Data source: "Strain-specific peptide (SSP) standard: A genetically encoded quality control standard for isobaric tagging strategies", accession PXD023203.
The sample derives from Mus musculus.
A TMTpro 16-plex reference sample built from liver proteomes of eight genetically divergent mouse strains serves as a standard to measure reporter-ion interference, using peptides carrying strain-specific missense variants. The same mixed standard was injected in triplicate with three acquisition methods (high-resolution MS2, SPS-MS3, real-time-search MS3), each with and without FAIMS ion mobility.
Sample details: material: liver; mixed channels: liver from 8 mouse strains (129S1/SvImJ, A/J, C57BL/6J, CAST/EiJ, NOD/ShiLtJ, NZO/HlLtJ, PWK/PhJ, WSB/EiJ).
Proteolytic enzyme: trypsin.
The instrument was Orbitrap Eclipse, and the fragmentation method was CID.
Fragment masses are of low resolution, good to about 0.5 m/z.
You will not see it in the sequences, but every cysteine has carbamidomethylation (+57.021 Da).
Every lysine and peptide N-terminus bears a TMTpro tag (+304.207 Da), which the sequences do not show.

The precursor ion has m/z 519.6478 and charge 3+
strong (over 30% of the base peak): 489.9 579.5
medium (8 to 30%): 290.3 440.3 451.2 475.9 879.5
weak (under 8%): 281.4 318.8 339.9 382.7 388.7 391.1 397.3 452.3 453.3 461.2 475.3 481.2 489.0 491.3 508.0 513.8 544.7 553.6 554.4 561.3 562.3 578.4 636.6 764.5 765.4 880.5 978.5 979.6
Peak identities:
mz,ion
489.9,b6++
579.5,y2+
440.3,b5++
451.2,y1+
290.3,y2++
879.5,b5+
978.5,b6+
880.5,b5+ isotope
636.6,b3+
513.8,p-H2O+++
452.3,y1+ isotope
339.9,y3++
764.5,b4+
562.3,y2-NH3+
382.7,b4++
397.3,y4++
979.6,b6+ isotope
544.7,b7-H2O++
765.4,b4+ isotope
Leading candidate: ALFQDVQK
Certainty: very strong
Chemical formula: C59[13C]14H119N13[15N]4O19
Calculated mass: 1555.9219 Da
Precursor mass error: -0.2 ppm
Intensity explained: 86%
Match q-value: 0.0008
Order not fixed by the main ion series: A1-F3